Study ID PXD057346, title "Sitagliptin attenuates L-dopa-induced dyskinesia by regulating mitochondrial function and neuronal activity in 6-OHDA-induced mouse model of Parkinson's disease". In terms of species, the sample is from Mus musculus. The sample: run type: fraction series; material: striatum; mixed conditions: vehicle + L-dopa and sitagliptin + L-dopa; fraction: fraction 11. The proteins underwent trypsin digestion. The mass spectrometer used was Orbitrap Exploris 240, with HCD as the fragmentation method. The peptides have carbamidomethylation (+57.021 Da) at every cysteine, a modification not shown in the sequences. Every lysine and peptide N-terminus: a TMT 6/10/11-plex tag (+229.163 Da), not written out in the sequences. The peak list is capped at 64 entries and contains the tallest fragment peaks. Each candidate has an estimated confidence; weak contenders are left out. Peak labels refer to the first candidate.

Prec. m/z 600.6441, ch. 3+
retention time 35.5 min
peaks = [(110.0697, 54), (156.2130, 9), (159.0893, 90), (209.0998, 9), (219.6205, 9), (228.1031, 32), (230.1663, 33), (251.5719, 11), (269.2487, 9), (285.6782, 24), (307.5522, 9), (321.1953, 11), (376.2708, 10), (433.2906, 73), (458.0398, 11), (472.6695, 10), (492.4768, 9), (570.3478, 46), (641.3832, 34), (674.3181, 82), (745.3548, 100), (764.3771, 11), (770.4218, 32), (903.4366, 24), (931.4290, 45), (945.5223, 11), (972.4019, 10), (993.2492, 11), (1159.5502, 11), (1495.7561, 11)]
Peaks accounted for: 376.2708 (y1 +K), 433.2906 (y2 +G), 570.3478 (y3 +H), 285.6782 (y3++), 641.3832 (y4 +A), 321.1953 (y4++), 770.4218 (y5 +E), 674.3181 (b5), 745.3548 (b6 +A), 931.4290 (b7 +W), 1159.5502 (b9 +VE), 903.4366 (a7), 209.0998 (internal-AH), 110.0697 (imm(H)), 159.0893 (imm(W)), 230.1663 (whole tag)
Assignment: ASNGDAWVEAHGK
ID confidence: confident
PTMs: only the fixed ones; Chemical formula: C73[13C]8H124N20[15N]2O24; Calculated mass: 1798.9368 Da; Mass error: -14.6 ppm; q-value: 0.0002; From protein: Stress-70 protein, mitochondrial (Hspa9, P38647); Organism: Mus musculus; Precursor neutral mass: 1798.910 Da